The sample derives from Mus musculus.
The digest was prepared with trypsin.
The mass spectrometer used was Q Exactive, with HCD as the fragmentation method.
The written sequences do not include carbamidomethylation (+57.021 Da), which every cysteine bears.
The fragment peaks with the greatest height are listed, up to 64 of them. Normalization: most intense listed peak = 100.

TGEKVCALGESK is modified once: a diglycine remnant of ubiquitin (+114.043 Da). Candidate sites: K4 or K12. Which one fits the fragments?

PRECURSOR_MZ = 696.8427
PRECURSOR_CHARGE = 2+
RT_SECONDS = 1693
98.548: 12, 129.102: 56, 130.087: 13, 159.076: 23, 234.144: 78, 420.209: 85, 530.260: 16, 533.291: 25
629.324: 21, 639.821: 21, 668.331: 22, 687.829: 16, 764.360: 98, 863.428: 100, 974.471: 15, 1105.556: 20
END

For y4+ at 420.209, y7+ at 764.360 and y8+ at 863.428, K4 gives a match and placement on K12 gives none. Modification site K4, peptide TGEK[GG]VCALGESK.

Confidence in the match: 0.99
Annotation:
y1-H2O+ 129.102
y1-NH3+ 130.087
b2+ 159.076
y2+ 234.144
y4+ 420.209
b4+ 530.260
y5+ 533.291
b5+ 629.324
prec-H2O++ 687.829
y7+ 764.360
y8+ 863.428
y9+ 1105.556